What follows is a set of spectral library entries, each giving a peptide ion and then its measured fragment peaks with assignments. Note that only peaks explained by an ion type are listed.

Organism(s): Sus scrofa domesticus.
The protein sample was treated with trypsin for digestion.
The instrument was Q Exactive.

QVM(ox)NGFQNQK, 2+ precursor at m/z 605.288
101.071 496 a1
120.081 225 immonium F
129.102 848 y1-H2O
130.086 264 y1-NH3
147.113 327 y1
200.139 999 a2
210.124 301 b2-H2O
211.107 95 b2-NH3
228.134 192 b2
243.110 164 int QN
257.162 78 y2-H2O
258.144 504 y2-NH3
262.085 76 int M(ox)N
275.172 180 y2
276.132 102 int FQ
311.172 78 b3-CH4SO
357.156 91 b3-H2O
358.141 487 b3-NH3
372.186 222 y3-NH3
389.213 432 y3
483.213 104 y8-NH3++
499.259 86 y4-H2O
500.245 248 y4-NH3
517.270 291 y4
529.207 236 b5-NH3
596.279 258 precursor-H2O++
664.333 183 y5
675.291 69 b6-H2O
721.359 359 y6
803.340 60 b7-H2O
818.370 200 y7-NH3
835.412 315 y7
982.425 245 y8
Assignment confidence: high

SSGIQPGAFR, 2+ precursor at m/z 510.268
101.071 166 immonium Q
112.088 24 immonium R-NH3
120.081 191 immonium F
129.066 122 int GA
143.118 243 int GI-CO
147.076 121 a2
155.082 34 int PG
157.061 119 b2-H2O
158.093 27 y1-NH3
171.113 69 int GI
175.071 83 b2
175.118 181 y1
214.082 336 b3-H2O
226.119 34 int QP
232.092 196 b3
299.171 84 int GIQ
317.183 204 a4
322.186 40 y2
345.178 28 b4
450.245 89 y4
530.271 86 y5-NH3
547.298 999 y5
658.331 171 y6-NH3
675.357 315 y6
845.456 124 y8
Assignment confidence: high